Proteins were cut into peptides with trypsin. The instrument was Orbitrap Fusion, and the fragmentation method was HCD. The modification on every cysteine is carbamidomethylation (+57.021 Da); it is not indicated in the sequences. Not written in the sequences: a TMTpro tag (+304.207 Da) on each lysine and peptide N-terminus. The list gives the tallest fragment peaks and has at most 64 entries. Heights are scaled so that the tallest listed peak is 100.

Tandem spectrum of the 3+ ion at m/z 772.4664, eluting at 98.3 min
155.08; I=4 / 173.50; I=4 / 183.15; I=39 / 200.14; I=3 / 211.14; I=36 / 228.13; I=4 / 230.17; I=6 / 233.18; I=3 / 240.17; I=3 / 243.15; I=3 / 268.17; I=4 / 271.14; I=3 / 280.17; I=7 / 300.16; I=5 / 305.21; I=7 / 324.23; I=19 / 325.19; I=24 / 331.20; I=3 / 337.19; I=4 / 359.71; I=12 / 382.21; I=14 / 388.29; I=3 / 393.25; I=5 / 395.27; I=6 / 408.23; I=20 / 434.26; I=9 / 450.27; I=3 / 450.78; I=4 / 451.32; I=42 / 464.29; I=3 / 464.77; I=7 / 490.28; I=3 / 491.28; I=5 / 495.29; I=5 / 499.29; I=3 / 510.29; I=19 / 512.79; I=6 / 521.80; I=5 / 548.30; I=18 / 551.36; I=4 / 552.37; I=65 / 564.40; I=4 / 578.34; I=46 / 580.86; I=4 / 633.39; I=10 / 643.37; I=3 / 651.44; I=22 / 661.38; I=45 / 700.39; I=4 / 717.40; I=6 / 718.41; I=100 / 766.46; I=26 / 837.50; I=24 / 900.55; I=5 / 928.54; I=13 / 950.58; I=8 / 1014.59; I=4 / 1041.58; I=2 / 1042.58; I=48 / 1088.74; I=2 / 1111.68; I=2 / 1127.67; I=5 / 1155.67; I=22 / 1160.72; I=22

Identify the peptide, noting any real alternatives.
EGGLGPLNIPLLADVTK (0.99)

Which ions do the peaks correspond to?
| m/z | ion |
|---|---|
| 155.08 | internal-GP |
| 183.15 | internal-PL-CO |
| 200.14 | internal-LN-CO |
| 211.14 | internal-PL |
| 228.13 | internal-LN |
| 268.17 | internal-LGP |
| 300.16 | internal-LAD |
| 305.21 | whole tag |
| 324.23 | internal-IPL |
| 325.19 | internal-PLN |
| 382.21 | internal-GPLN |
| 395.27 | internal-PLLA |
| 434.26 | b1 |
| 451.32 | y1 |
| 491.28 | b2 |
| 510.29 | internal-PLLAD |
| 548.30 | b3 |
| 552.37 | y2 |
| 580.86 | y8^2 |
| 633.39 | a4 |
| 643.37 | b4-H2O |
| 651.44 | y3 |
| 661.38 | b4 |
| 700.39 | b5-H2O |
| 718.41 | b5 |
| 766.46 | y4 |
| 837.50 | y5 |
| 900.55 | a7 |
| 928.54 | b7 |
| 950.58 | y6 |
| 1014.59 | a8 |
| 1042.58 | b8 |
| 1127.67 | a9 |
| 1155.67 | b9 |
| 1160.72 | y8 |

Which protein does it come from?
Peroxiredoxin-2 (Prdx2, P35704), residues 93 to 109 (other genes whose proteins hold it: 1).

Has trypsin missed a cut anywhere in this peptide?
There are none.

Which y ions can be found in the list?
y1, y2, y3, y4, y5, y6 and y8.